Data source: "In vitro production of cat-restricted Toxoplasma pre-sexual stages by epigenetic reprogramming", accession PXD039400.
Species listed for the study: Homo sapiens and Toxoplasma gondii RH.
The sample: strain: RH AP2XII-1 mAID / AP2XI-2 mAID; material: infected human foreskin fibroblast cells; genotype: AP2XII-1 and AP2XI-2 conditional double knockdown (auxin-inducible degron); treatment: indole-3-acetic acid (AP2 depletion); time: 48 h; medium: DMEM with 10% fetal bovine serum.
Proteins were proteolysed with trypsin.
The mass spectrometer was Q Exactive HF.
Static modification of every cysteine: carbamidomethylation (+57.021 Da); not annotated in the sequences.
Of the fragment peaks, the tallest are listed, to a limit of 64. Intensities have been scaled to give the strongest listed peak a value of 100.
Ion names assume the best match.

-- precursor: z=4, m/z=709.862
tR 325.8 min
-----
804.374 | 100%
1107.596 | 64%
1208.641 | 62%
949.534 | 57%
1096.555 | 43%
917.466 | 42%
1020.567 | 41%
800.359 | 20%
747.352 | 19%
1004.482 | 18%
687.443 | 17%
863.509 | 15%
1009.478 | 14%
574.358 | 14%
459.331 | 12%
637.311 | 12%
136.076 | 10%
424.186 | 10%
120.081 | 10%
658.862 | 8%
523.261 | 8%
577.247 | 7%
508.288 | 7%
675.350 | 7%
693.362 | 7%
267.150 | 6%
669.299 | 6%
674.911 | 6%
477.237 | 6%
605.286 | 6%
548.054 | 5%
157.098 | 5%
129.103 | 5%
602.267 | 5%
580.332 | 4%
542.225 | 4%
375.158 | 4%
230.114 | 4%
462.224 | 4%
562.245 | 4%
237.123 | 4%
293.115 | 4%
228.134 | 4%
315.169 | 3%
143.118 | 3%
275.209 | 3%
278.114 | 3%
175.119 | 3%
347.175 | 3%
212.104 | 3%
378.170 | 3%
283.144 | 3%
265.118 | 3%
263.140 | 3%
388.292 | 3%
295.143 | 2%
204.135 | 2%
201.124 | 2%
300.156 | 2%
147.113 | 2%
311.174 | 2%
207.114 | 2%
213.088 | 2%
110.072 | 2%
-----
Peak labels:
147.113  y(1)
275.209  y(2)
388.292  y(3)
459.331  y(4)
574.358  y(5)
687.443  y(6)
949.534  y(8)
1020.567  y(9)
1107.596  y(10)
1208.641  y(11)
157.098  b(2)
228.134  b(3)
311.174  b(4)-H2O
129.103  a(2)
201.124  internal TV
212.104  internal QT-H2O
230.114  internal QT
237.123  internal TY-CO
265.118  internal TY
300.156  internal IDA
110.072  imm. H
120.081  imm. F
136.076  imm. Y
Best match: VGATYFM[Oxidation]TYHTVLQTSADFIDALKK
Posterior probability: 99%
Elemental formula: C130H198N30O39S
Calculated monoisotopic mass: 2835.4153 Da
Matched intensity: 43%
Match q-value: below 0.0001
Source protein: NPC intracellular cholesterol transporter 1 (NPC1, O15118)